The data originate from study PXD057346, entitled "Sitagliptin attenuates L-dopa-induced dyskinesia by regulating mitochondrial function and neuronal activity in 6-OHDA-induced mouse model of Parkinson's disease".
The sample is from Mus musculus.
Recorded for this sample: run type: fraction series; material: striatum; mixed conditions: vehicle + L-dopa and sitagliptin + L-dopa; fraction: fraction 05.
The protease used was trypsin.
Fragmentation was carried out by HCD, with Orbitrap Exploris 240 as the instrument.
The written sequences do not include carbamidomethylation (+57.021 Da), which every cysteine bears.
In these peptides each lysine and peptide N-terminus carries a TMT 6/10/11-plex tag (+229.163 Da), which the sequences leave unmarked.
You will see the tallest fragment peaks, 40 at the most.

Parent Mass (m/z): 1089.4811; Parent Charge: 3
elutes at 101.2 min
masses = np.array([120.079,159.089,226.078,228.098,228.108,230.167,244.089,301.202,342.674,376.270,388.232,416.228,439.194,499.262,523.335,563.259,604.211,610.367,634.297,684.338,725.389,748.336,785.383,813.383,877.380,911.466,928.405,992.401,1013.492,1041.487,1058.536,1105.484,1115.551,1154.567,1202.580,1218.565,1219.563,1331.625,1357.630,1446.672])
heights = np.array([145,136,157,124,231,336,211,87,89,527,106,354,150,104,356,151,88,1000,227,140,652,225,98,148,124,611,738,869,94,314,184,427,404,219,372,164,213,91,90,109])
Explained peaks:
120.079	imm. F
159.089	imm. W
226.078	internal-NE-H2O
230.167	tag ion
244.089	internal-NE
301.202	b1
376.270	y1
388.232	a2
416.228	b2
499.262	b3-CH4SO
523.335	y2
563.259	b3
610.367	y3
634.297	b4
684.338	b5-CH4SO
725.389	y4
748.336	b5
813.383	b6-CH4SO
877.380	b6
911.466	y5
928.405	b7-CH4SO
992.401	b7
1041.487	b8-CH4SO
1058.536	y6
1105.484	b8
1115.551	y7
1154.567	b9-CH4SO
1202.580	y8
1218.565	b9
1219.563	b9 isotope
1331.625	y9
Proposed peptides: {"ADM(+15.99)ANEDLLSDGTNENESGFWDSFK": "99%"}
Modified residues: oxidation on M3; Elemental formula: C134[13C]8H210N32[15N]2O52S; Calculated mass: 3265.4763 Da; Mass error: -16.8 ppm; Bond coverage: 18 of 24; Protein's organism: Mus musculus; Order not fixed by the main ion series: S10-N16